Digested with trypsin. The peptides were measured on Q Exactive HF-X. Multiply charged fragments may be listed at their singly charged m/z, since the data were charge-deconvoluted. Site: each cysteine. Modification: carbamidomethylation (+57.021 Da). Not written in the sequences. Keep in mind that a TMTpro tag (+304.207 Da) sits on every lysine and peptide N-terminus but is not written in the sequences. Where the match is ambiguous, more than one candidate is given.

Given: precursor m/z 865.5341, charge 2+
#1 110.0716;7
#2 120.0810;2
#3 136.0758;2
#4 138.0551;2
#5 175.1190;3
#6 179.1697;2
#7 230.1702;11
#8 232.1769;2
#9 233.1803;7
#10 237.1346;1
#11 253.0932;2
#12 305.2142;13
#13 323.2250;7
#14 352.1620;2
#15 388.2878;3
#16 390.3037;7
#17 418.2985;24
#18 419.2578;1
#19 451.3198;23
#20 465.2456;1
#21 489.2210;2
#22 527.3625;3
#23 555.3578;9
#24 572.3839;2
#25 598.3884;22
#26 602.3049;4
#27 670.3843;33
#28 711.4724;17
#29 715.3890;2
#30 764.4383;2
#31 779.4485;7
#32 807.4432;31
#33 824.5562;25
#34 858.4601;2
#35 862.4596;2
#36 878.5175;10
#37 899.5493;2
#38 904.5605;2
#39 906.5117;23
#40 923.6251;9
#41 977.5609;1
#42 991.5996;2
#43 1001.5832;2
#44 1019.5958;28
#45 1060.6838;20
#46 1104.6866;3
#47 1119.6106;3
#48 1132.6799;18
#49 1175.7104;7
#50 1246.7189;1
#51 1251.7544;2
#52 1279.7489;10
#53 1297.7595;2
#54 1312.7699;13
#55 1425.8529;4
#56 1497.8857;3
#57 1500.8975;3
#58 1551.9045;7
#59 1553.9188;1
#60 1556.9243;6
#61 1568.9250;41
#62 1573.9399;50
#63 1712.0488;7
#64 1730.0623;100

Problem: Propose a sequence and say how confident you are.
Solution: LHDHVLLFK (confidence 99%)

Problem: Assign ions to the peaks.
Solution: immonium H 110.07; immonium F 120.08; internal HV 237.13; internal HD 253.09; intact tag 305.21; internal DHV 352.16; a1+ 390.30; b1+ 418.30; y1+ 451.32; internal DHVL 465.25; internal HDHV 489.22; a2+ 527.36; b2+ 555.36; y2+ 598.39; b3+ 670.38; y3+ 711.47; a4+ 779.45; b4+ 807.44; y4+ 824.56; a5+ 878.52; b5+ 906.51; y5+ 923.63; a6+ 991.60; b6-H2O+ 1001.58; b6+ 1019.60; y6+ 1060.68; a7+ 1104.69; b7+ 1132.68; y7+ 1175.71; a8+ 1251.75; b8+ 1279.75; y8+ 1312.77; precursor+ 1730.06

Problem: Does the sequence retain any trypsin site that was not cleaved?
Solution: None present.